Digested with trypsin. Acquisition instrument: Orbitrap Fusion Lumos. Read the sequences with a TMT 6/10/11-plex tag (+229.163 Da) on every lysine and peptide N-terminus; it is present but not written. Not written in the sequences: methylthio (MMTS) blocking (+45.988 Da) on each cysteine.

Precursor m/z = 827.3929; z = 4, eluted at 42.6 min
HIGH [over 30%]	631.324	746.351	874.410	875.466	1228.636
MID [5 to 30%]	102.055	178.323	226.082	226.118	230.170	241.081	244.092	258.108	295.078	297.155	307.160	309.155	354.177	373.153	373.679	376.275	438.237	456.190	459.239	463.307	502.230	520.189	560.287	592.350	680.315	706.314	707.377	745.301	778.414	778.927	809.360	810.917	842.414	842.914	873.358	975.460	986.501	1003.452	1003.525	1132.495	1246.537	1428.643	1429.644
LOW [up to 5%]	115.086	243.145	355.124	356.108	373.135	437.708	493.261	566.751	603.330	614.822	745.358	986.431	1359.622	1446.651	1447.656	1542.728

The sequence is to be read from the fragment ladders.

Precursor at m/z 827.3929 and 4+, hence neutral mass 3305.542 Da.

The y ladder begins at 19.018 (water plus a proton) and is read from the C-terminus:
y1 376.275: +357.257 = K(+229.16)
y2 463.307: +87.032 = S
y3 592.350: +129.043 = E
y4 707.377: +115.027 = D
y5 778.414: +71.037 = A
y6 875.466: +97.052 = P
y7 1003.525: +128.059 = Q
y9 1228.636: +225.111 = a gap consistent with P + Q
Last y -> MH+ (whole peptide): 2077.91 = an open gap

Stepping through the b ions from the N-terminus, beginning from a proton (1.007):
b2 459.239: +458.232 = a gap consistent with D + N, after taking off the terminal +229.16
b3 560.287: +101.048 = T
b4 631.324: +71.037 = A
b5 746.351: +115.027 = D
b6 874.410: +128.059 = Q
b7 1003.452: +129.042 = E
b8 1132.495: +129.043 = E
b9 1246.537: +114.042 = N
b10 1359.622: +113.085 = L/I
b11 1446.651: +87.029 = S

Given the precursor mass, the b ion at 1446.651 and the y ion at 1228.636 break bonds that are 632.27 apart: an open gap

Reading, N- to C-terminus: <gap 458.232>TADQEENLS<gap 632.27><gap 225.111>QPADESK (unresolved stretches are given as masses). L = Leu or Ile.

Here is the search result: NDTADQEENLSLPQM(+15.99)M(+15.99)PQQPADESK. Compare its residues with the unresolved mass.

The gap of 458.232 is (+229.16)-ND, calculated 458.233.
The gap of 632.27 is LPQM(+15.99)M(+15.99), calculated 632.266.
The gap of 225.111 is PQ, calculated 225.111.
The peptide's calculated mass is 3305.543 Da.

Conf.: confident
Matched peaks:
875.466	y6
746.351	b5
874.410	b6
631.324	b4
1228.636	y9
1003.452	b7
592.350	y3
520.189	internal PQM(+15.99)M(+15.99)
707.377	y4
226.118	internal PQ
463.307	y2
1132.495	b8
373.153	internal PQM(+15.99)
1246.537	b9
230.170	cleaved tag
376.275	y1
560.287	b3
438.237	y6²⁺
459.239	b2
244.092	internal DQ
778.414	y5
354.177	internal PQQ
986.501	y7-NH3
1429.644	b11-H2O+i
1003.525	y7
102.055	imm. E
1428.643	b11-H2O
297.155	internal QPA
745.301	internal PQM(+15.99)M(+15.99)PQ
975.460	a7
295.078	internal M(+15.99)M(+15.99)
258.108	internal QE
373.135	internal DQE
1447.656	b11+i
355.124	internal DQE-H2O
1446.651	b11
1359.622	b10
493.261	y7-H2O²⁺
603.330	a4
614.822	y9²⁺
986.431	b7-NH3